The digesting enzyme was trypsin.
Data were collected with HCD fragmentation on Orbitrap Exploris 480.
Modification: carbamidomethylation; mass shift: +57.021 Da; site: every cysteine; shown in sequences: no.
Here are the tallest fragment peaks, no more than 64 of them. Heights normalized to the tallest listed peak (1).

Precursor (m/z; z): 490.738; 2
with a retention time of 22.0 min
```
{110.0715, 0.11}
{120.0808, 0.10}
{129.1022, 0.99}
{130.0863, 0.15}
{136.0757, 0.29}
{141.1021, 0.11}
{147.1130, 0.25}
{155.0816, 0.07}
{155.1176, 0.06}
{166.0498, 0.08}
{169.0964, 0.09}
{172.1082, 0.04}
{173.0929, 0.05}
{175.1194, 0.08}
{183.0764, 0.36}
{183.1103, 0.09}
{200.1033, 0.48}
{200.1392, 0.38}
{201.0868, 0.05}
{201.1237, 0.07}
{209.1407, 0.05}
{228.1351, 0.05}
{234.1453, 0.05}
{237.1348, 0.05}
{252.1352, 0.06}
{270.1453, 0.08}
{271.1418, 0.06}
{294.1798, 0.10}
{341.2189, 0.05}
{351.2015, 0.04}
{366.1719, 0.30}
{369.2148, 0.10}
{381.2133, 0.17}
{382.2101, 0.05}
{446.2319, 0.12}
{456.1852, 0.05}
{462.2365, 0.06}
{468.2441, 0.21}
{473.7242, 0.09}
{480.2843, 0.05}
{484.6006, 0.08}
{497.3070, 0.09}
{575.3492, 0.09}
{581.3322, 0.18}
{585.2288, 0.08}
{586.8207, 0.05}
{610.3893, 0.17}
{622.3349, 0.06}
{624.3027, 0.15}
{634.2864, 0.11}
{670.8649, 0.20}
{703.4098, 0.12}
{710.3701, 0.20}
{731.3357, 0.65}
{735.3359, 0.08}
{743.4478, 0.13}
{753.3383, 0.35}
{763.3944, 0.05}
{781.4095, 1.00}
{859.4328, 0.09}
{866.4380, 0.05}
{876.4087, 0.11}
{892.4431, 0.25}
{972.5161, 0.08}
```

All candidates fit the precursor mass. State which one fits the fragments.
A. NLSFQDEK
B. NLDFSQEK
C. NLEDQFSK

C, which is NLEDQFSK. For the b and y ions, the match counts are 5 for A, 4 for B and 7 for C.

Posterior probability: 0.99
Explained peaks: 147.1130 is y1, 234.1453 is y2, 381.2133 is y3, 624.3027 is y5, 753.3383 is y6, 866.4380 is y7, 228.1351 is b2, 129.1022 is y1-H2O, 130.0863 is y1-NH3, 735.3359 is y6-H2O, 200.1392 is a2, 120.0808 is imm. F
Apparently also in the isolation window: KPATVLKPGDWEK, 3+, precursor 490.28. Ions: 462.2365 is y3, 497.3070 is b5, 610.3893 is b6, 634.2864 is y5, 731.3357 is y6, 859.4328 is y7, 972.5161 is y8